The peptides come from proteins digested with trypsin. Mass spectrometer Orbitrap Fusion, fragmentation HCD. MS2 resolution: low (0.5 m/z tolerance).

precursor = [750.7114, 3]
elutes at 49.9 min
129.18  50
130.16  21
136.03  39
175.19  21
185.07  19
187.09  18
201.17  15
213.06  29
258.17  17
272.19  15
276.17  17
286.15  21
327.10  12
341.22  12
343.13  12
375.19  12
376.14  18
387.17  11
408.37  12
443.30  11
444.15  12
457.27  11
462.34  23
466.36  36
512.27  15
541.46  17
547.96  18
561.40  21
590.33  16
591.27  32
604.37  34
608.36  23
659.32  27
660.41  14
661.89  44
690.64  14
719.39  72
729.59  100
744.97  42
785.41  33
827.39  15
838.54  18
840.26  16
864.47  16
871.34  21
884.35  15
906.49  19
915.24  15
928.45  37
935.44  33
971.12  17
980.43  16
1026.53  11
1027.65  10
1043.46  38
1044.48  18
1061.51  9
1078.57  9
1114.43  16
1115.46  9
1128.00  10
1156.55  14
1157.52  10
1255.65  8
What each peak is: y2 +EK 276.17 | y3 +V 375.19 | y4 +H 512.27 | y5 +M(ox) 659.32 | y7 +LV 871.34 | y8 +G 928.45 | y9 +D 1043.46 | y10 +L 1156.55 | b2 +RD 272.19 | b3 +A 343.13 | b4 +T 444.15 | b5 +F 591.27 | b6 +K 719.39 | b8 2+ +PD 466.36 | b9 2+ +Y 547.96 | b10 2+ +L 604.37 | b11 2+ +D 661.89 | b12 2+ +G 690.64 | y2-H2O 258.17 | a1 129.18 | precursor-H2O 3+ 744.97 | Y immonium 136.03 | y9 M+1 1044.48 | y10 M+1 1157.52
ID: RDATFKPDYLDGLVM(ox)HVEK
Probability: 0.99
PTMs: oxidation on M15
Calculated monoisotopic mass: 2249.1151 Da
Precursor error: -1.2 ppm
Explained intensity: 47%
Backbone bonds with an ion: 14 of 18
Measured neutral mass: 2249.112 Da